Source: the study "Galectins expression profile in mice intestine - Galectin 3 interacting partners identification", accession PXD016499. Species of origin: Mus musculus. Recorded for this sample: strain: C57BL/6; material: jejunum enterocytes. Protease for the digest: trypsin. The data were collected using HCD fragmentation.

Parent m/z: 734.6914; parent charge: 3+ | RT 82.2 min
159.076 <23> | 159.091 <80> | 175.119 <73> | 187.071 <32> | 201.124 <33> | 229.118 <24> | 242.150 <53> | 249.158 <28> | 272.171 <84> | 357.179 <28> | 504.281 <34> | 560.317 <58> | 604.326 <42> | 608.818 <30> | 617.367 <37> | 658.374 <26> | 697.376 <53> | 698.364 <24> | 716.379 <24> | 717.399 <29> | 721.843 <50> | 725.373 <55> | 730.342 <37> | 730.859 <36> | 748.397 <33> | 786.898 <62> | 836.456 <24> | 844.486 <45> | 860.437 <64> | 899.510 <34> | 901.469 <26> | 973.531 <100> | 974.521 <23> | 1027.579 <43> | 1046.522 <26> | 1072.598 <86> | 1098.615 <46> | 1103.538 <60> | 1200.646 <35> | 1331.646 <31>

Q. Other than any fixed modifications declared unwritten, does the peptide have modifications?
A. Negative.

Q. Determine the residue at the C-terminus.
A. It is arginine (R).

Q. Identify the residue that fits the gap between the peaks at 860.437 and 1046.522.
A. The gap comes to 186.085. The residue that fits is tryptophan (W), residue mass 186.079.

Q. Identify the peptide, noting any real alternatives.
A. ADGGTDLLQDLGWYHGNLTR, very high

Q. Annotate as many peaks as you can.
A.
175.119: y(1)+
560.317: y(5)+
697.376: y(6)+
860.437: y(7)+
1046.522: y(8)+
1103.538: y(9)+
608.818: y(10)++
1331.646: y(11)+
786.898: y(13)++
187.071: b(2)+
721.843: y(12)-NH3++
159.076: a(2)+
357.179: LQD internal
159.091: imm. W
Probable co-eluting peptide: GVLQVENILSLER (2+, m/z 735.42): y(4)+ 504.281, y(7)+ 844.486, y(8)+ 973.531, y(9)+ 1072.598